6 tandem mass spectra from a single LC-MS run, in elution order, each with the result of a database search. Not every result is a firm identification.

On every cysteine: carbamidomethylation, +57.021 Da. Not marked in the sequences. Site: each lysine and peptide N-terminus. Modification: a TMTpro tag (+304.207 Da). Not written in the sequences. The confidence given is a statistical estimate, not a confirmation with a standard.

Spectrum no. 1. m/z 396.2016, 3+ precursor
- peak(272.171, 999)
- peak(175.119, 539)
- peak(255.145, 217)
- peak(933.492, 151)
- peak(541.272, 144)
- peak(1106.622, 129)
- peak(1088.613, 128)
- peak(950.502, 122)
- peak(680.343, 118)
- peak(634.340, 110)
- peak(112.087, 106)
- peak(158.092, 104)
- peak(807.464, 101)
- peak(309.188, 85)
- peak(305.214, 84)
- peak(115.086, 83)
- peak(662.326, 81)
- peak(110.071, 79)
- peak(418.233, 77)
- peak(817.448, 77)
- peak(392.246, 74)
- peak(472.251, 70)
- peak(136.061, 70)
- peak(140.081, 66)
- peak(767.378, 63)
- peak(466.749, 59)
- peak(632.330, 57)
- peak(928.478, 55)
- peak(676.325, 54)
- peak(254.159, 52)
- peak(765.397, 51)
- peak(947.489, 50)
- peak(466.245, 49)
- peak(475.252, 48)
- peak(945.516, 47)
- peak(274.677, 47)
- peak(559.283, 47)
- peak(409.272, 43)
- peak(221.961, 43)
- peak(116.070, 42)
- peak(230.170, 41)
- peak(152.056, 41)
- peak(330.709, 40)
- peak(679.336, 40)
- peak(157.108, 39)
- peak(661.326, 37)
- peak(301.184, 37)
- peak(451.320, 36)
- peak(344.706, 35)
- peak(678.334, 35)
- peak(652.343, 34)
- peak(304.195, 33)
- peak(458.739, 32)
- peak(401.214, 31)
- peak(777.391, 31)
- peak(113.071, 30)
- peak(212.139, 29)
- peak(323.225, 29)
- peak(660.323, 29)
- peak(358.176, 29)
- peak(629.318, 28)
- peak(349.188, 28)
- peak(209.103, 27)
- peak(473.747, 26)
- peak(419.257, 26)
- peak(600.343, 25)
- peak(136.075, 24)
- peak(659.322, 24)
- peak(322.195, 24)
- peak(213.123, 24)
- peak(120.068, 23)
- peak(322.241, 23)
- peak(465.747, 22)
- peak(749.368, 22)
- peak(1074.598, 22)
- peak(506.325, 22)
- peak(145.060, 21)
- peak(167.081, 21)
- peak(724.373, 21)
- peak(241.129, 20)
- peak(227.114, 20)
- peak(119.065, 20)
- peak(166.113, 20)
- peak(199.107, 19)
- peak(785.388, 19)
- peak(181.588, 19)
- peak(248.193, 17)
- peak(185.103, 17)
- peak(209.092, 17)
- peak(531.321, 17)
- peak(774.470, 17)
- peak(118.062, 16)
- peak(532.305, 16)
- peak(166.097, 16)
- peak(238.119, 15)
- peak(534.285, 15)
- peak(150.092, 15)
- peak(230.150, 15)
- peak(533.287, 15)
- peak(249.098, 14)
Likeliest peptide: SRS[Phospho]AEPR
Reliability: very high
Modifications: phosphorylation on S3
Calculated mass: 1185.5828 Da
Matched intensity: 45%
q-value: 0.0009
Peaks accounted for: imm R-NH3 (112.087), y1-H2O (157.108), y1-NH3 (158.092), y1 (175.119), y2-H2O (254.159), y2-NH3 (255.145), y2 (272.171), b2(2+) (274.677), intact tag (305.214), b3-H3PO4(2+) (309.188), b4-H3PO4(2+) (344.706), y6-H3PO4(2+) (349.188), b3(2+) (358.176), b1 (392.246), y3 (401.214), y4 (472.251), b2-NH3 (531.321), y5-H3PO4 (541.272), b5-H3PO4 (817.448)

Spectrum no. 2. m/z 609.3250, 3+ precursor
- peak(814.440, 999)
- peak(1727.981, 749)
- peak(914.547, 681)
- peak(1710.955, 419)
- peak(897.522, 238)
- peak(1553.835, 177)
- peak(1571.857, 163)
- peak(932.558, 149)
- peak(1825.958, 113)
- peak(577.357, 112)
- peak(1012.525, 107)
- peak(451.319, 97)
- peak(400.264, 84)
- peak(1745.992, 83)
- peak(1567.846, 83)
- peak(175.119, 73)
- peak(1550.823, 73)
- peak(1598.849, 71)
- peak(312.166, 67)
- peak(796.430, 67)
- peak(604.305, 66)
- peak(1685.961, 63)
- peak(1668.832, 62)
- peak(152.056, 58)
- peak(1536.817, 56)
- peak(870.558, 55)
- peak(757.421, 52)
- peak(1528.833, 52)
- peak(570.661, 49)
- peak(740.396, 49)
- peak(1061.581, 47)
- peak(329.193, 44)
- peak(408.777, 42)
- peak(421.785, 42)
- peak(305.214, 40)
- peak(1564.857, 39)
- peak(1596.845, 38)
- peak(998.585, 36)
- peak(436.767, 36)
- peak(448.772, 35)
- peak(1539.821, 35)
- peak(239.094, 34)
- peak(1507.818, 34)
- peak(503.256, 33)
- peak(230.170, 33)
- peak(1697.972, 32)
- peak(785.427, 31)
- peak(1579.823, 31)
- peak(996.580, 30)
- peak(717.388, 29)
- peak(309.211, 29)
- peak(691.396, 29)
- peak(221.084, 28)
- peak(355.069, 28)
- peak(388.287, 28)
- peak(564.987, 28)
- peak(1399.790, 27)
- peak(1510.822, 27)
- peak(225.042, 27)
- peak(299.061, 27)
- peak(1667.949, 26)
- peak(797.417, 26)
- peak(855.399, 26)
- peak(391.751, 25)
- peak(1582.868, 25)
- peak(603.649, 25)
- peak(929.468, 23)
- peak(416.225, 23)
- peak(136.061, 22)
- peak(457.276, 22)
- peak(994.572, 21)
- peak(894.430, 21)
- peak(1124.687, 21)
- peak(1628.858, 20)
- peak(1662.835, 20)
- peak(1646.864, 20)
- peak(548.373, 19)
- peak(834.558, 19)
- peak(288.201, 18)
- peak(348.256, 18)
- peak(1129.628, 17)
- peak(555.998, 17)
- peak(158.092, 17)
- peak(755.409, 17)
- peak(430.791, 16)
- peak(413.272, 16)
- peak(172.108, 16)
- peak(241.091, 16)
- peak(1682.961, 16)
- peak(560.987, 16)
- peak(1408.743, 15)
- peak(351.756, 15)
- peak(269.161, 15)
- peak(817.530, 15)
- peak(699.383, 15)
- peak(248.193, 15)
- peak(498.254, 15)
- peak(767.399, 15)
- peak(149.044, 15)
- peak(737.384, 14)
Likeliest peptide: RRIS[Phospho]DPLTSSPGR
Reliability: very high
Modifications: phosphorylation on S4
Calculated mass: 1824.9532 Da
Matched intensity: 38%
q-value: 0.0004
From protein: DNA replication licensing factor MCM2 (Mcm2, P97310)
Protein positions: 18-30
Peaks accounted for: y1-NH3 (158.092), y1 (175.119), intact tag (305.214), b2(2+) (309.211), y3-NH3 (312.166), y3 (329.193), b4-H3PO4(2+) (400.264), y4 (416.225), b5-NH3(2+) (498.254), y5 (503.256), prec-NH3(3+) (603.649), y6 (604.305), y7-H2O (699.383), y7 (717.388), y8-H2O (796.430), y8-NH3 (797.417), y8 (814.440), b5-H3PO4 (914.547), y9 (929.468), b5 (1012.525), b7-H3PO4 (1124.687), b10-H3PO4 (1399.790), prec (1825.958)

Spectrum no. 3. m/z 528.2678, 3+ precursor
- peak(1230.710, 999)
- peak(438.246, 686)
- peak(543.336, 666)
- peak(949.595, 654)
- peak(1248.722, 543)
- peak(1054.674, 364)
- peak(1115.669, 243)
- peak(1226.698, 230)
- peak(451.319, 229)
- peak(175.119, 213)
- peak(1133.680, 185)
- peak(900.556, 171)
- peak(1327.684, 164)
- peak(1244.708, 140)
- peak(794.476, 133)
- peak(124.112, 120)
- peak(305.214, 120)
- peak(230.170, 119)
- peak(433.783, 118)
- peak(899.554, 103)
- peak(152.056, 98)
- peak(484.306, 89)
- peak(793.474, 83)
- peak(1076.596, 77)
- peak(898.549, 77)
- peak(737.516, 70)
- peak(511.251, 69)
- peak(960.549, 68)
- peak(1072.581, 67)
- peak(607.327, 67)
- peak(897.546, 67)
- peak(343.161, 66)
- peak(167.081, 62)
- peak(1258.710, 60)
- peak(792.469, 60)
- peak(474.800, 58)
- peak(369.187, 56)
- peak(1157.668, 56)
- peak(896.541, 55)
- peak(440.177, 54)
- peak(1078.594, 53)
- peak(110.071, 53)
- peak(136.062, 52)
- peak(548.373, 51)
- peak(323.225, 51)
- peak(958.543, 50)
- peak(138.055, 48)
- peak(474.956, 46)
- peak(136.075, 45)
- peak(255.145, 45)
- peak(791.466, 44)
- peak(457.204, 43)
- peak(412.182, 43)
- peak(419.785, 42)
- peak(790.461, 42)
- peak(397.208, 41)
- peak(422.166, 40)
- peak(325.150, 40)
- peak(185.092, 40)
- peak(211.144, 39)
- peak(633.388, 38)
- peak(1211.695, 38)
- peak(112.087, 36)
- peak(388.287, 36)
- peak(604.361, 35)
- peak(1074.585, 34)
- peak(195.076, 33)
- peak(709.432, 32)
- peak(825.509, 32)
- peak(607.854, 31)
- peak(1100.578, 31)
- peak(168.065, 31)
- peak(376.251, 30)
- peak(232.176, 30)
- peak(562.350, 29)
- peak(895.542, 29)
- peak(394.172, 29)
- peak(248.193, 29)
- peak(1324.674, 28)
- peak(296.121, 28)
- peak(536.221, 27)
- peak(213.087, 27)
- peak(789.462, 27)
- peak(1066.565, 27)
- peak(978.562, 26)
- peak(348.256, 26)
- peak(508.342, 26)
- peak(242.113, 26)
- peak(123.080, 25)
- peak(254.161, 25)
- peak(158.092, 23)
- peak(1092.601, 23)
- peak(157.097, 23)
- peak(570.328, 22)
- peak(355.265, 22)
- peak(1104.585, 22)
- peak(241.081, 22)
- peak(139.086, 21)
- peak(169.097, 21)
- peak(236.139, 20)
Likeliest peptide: KET[Phospho]PS[Phospho]PR
Reliability: very high
Modifications: phosphorylation on T3 and phosphorylation on S5
Calculated mass: 1581.7814 Da
Matched intensity: 22%
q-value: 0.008
From protein: Serine/arginine repetitive matrix protein 2 (Srrm2, Q8BTI8)
Protein positions: 2687-2693
Peaks accounted for: imm R-NH3 (112.087), y1-NH3 (158.092), y1 (175.119), y2-H2O (254.161), y2-NH3 (255.145), intact tag (305.214), b2(2+) (433.783), y4-H3PO4 (438.246), y4 (536.221), b5-H3PO4(2+) (607.327), b1 (737.516), b3-H3PO4 (949.595)

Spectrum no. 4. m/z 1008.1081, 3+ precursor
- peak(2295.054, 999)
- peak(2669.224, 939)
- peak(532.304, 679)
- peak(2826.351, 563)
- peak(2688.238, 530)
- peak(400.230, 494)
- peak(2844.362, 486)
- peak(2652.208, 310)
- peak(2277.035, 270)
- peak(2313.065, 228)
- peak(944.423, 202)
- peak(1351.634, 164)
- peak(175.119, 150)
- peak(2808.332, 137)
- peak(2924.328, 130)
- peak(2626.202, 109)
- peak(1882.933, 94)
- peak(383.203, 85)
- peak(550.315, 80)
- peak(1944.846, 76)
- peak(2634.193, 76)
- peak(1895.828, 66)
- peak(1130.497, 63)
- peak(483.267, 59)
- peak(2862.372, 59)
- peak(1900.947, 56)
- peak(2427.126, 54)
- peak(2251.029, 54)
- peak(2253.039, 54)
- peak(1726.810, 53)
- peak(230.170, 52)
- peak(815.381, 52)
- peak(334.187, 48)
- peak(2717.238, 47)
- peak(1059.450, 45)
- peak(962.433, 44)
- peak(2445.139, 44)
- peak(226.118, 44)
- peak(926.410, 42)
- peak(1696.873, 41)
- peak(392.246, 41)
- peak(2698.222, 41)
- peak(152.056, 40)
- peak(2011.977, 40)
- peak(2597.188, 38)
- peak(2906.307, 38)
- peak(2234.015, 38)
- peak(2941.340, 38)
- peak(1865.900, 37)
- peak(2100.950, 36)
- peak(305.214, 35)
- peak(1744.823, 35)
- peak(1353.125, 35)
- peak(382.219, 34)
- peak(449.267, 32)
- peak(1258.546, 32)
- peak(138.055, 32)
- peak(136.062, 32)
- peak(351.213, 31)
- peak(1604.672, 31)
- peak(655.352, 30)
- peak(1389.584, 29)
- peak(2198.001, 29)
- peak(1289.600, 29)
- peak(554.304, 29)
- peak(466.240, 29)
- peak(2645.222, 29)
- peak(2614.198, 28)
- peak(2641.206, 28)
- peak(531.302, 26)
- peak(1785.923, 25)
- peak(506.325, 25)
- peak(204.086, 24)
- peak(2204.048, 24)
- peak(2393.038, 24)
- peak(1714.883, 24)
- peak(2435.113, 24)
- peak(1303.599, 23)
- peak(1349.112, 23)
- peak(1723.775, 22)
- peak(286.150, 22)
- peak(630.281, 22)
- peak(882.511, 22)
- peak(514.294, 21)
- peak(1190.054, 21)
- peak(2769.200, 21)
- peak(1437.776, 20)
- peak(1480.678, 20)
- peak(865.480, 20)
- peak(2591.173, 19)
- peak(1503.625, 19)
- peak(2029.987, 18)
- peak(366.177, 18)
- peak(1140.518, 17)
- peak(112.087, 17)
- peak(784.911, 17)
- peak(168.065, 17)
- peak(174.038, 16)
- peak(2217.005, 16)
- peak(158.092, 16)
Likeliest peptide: SGT[Phospho]PPRPGSVTNMQADECTAT[Phospho]PQR
Reliability: very high
Modifications: phosphorylation on T3 and phosphorylation on T21
Calculated mass: 3021.3047 Da
Matched intensity: 39%
From protein: Serine/arginine repetitive matrix protein 2 (Srrm2, Q8BTI8)
Protein positions: 821-844
Peaks accounted for: imm R-NH3 (112.087), y1-NH3 (158.092), y1 (175.119), y2-NH3 (286.150), intact tag (305.214), internal-PPR (351.213), y3-H2O (382.219), y3-NH3 (383.203), b1 (392.246), y3 (400.230), b2 (449.267), y4-H3PO4 (483.267), b3-H3PO4 (532.304), y5-H3PO4 (554.304), b3 (630.281), y6-H3PO4 (655.352), b13-H3PO4(2+) (784.911), y7-H3PO4 (815.381), b6-H3PO4 (882.511), y8-H3PO4 (944.423), y9-H3PO4 (1059.450), y10-H3PO4 (1130.497), y11-H3PO4 (1258.546), y12-H3PO4 (1389.584), b12-H3PO4 (1437.776), y13-H3PO4 (1503.625), y14-H3PO4 (1604.672), b14-H3PO4 (1696.873), b15 (1865.900), b16-H3PO4 (1882.933), y18-H3PO4 (1944.846), b17-H3PO4 (2011.977), y19-H3PO4 (2100.950), y20-H3PO4 (2198.001), y21-H3PO4 (2295.054), y21 (2393.038)

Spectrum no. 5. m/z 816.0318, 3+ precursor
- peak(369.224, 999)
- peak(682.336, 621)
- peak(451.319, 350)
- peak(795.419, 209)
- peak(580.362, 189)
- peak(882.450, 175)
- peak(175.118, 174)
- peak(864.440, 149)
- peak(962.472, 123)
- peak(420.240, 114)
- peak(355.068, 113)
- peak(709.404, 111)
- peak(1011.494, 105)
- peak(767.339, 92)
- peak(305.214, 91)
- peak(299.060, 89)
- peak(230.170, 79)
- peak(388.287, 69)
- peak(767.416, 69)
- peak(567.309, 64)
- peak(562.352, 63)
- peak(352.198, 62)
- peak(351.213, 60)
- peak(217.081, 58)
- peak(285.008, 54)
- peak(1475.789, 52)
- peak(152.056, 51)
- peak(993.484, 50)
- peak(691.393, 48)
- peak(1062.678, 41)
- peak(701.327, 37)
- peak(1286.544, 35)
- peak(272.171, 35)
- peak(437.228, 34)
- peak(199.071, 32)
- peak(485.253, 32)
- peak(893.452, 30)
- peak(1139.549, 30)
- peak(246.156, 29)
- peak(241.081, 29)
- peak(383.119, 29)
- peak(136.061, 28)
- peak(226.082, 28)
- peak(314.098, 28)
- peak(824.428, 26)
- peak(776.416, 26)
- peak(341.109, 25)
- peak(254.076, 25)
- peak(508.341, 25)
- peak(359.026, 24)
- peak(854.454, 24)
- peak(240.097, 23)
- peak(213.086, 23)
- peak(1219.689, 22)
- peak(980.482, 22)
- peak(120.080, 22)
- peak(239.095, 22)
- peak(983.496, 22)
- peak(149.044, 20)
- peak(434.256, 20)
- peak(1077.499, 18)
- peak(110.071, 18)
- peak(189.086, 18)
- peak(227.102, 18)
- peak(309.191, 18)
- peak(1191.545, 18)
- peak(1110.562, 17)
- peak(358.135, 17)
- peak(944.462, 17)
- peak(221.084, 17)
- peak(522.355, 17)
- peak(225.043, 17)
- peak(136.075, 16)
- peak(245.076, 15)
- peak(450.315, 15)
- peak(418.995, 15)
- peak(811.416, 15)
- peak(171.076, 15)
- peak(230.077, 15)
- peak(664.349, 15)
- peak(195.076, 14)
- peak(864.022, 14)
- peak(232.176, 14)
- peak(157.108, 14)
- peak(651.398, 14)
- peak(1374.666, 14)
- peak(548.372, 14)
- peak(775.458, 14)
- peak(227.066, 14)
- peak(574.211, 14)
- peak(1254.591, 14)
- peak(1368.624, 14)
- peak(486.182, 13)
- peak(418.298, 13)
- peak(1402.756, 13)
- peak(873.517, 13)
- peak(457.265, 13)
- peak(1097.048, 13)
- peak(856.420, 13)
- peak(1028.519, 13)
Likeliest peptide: DFDISEQNDSS[Phospho]DEEK
Reliability: low
Also possible: DFDISEQNDS[Phospho]SDEEK - low
The site of the modification is ambiguous.
From protein: DnaJ homolog subfamily C member 1 (Dnajc1, Q61712)
Protein positions: 468-482
Peaks accounted for (best match): imm F (120.080), internal-SE-CO (189.086), internal-SE-H2O (199.071), internal-SE (217.081), internal-DE-H2O (227.066), internal-ND (230.077), internal-DE (245.076), intact tag (305.214), internal-QND (358.135), b1 (420.240), y1 (451.319), y2-H2O (562.352), b2 (567.309), y2 (580.362), b3 (682.336), y3-H2O (691.393), y3 (709.404), b4 (795.419), y4 (824.428), a5 (854.454), b5-H2O (864.440), b5 (882.450), y5-H3PO4 (893.452), y6-H3PO4 (980.482), a6 (983.496), b6-H2O (993.484), b6 (1011.494), b7 (1139.549), b9 (1368.624)

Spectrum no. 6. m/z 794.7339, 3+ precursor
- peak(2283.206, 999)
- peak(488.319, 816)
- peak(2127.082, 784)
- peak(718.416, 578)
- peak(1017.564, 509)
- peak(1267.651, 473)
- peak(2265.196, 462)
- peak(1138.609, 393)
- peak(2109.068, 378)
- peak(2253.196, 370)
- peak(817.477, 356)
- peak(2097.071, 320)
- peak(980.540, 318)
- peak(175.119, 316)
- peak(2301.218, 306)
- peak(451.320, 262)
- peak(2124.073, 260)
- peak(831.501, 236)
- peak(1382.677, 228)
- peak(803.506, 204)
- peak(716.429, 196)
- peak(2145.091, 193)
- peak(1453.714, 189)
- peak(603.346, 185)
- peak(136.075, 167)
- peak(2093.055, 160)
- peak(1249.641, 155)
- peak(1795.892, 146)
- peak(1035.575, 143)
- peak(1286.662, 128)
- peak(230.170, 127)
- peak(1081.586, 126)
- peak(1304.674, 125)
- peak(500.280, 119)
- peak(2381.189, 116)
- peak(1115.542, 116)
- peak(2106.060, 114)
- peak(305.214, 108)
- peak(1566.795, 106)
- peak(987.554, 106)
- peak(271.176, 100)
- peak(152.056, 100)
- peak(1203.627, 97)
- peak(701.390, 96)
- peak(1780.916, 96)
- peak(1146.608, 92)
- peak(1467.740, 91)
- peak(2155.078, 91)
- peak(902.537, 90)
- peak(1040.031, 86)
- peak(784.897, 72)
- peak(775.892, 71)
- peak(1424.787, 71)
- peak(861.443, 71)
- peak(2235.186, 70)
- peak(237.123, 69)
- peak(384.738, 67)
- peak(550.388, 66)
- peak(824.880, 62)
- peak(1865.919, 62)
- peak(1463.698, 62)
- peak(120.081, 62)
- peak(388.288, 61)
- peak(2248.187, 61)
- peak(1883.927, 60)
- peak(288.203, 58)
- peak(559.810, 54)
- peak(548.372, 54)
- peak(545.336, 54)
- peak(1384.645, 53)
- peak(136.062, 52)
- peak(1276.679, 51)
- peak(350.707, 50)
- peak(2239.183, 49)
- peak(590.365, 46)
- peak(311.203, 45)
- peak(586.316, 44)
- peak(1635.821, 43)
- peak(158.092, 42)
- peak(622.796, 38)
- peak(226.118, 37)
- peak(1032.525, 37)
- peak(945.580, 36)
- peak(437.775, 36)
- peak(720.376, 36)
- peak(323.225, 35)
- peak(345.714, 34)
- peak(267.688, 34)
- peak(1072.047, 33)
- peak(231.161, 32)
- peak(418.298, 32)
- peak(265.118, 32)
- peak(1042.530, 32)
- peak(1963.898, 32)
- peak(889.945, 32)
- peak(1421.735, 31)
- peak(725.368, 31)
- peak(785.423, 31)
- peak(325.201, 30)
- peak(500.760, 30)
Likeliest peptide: RTSS[Phospho]IADEGTYTLDSILR
Reliability: high
Modifications: phosphorylation on S4
Calculated mass: 2381.1800 Da
Matched intensity: 47%
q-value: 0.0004
From protein: Unconventional myosin-Va (Myo5a, Q99104)
Protein positions: 1647-1664
Peaks accounted for: imm Y (136.075), y1-NH3 (158.092), y1 (175.119), b1(2+) (231.161), internal-TY-CO (237.123), internal-TY (265.118), y2-NH3 (271.176), y2 (288.203), intact tag (305.214), b3(2+) (325.201), y4 (488.319), b6(2+) (500.760), b2-NH3 (545.336), y5-NH3 (586.316), y5 (603.346), b8(2+) (622.796), y6 (716.429), b4-H3PO4 (718.416), b12-H3PO4(2+) (784.897), y7 (817.477), b12-H2O(2+) (824.880), b5-H3PO4 (831.501), b6-H3PO4 (902.537), y8 (980.540), b7-H3PO4 (1017.564), y9 (1081.586), b7 (1115.542), y10 (1138.609), b8-H3PO4 (1146.608), b9-H3PO4 (1203.627), y11-H2O (1249.641), y11 (1267.651), b10-H3PO4 (1304.674), y12 (1382.677), b10-H2O (1384.645), y13 (1453.714), b11-H3PO4 (1467.740), y14 (1566.795), y15-H3PO4 (1635.821), b15-H3PO4 (1883.927), b15-H2O (1963.898)

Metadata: The sample was sourced from Mus musculus. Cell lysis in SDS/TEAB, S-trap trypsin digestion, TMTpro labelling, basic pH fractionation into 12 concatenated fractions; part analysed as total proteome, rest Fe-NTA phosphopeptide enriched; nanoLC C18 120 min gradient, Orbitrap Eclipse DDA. The sample: material: chondrocytes; extract: phosphopeptide enriched (Fe-NTA); fraction: 07. Proteolytic enzyme: trypsin.